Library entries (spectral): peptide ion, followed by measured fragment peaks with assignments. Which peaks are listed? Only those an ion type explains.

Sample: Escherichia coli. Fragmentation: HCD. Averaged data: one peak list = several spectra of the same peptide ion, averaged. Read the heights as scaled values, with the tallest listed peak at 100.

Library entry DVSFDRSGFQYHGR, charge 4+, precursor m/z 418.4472
120.081   79 = immonium F, 136.076   33 = immonium Y, 175.120   21 = y1,
185.105   13 = y3^2, 187.108   100 = a2, 232.141   20 = y2,
369.202   42 = y3, 486.228   9 = y12^3, 532.265   30 = y4,
603.276   11 = y10-NH3^2, 611.791   17 = y10^2, 643.294   9 = y5-NH3,
685.325   8 = y11^2, 769.366   8 = y13-H2O^2
P(correct): 99%

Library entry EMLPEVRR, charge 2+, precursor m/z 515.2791
102.055   9 = a1, 112.087   9 = immonium R-NH3, 158.092   9 = y1-NH3,
175.119   100 = y1, 233.095   40 = a2, 243.079   9 = b2-H2O,
261.090   60 = b2, 320.183   16 = y5-NH3^2, 328.696   63 = y5^2,
385.238   24 = y6^2, 430.290   15 = y3, 450.758   30 = y7^2,
482.270   9 = internal PEVR, 639.356   41 = y5-NH3, 656.384   56 = y5,
769.466   9 = y6, 855.437   10 = b7
P(correct): 99%

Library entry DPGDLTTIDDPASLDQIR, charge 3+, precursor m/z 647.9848
141.102   17 = internal PA-CO, 155.082   3 = internal PG, 158.093   4 = y1-NH3,
169.097   14 = internal PA, 173.129   13 = internal SL-CO, 175.119   23 = y1,
185.092   16 = a2, 201.123   8 = internal SL, 213.087   10 = b2,
231.061   5 = internal DD, 238.119   7 = internal PAS-H2O, 244.093   6 = internal DQ,
256.130   6 = internal PAS, 270.109   23 = b3, 271.175   4 = y2-NH3,
288.203   7 = y2, 344.145   6 = internal IDD, 383.193   8 = internal PGDL,
385.135   22 = b4, 416.262   38 = y3, 441.245   9 = y8-H2O^2,
450.251   19 = y8^2, 470.223   9 = a5, 498.221   23 = b5,
514.263   5 = y4-NH3, 531.289   45 = y4, 581.256   9 = b6-H2O,
644.374   30 = y5, 682.306   25 = b7-H2O, 700.316   16 = b7,
731.405   100 = y6, 784.432   7 = y7-H2O, 795.388   11 = b8-H2O,
802.443   42 = y7, 881.482   7 = y8-H2O, 899.500   50 = y8,
1025.440   6 = b10-H2O, 1043.455   21 = b10, 1129.550   6 = y10
P(correct): 98%

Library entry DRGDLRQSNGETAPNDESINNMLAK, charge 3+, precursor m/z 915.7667
129.102   50 = y1-H2O, 130.086   31 = y1-NH3, 147.113   61 = y1,
218.150   69 = y2, 331.236   26 = y3, 444.184   79 = b4,
614.787   26 = b11^2, 665.312   26 = b12^2, 700.829   66 = b13^2,
863.892   85 = b16^2, 877.427   66 = y24^3, 909.767   26 = p-H2O^3,
910.094   100 = p-NH3^3, 928.417   38 = b17^2, 962.927   23 = b18-H2O^2,
971.928   29 = b18^2, 1019.513   35 = y9, 1028.470   31 = b19^2,
1085.488   30 = b20^2, 1142.518   46 = b21^2, 1151.554   44 = y21^2,
1208.035   48 = b22^2, 1264.576   46 = b23^2, 1300.095   40 = b24^2
P(correct): 99%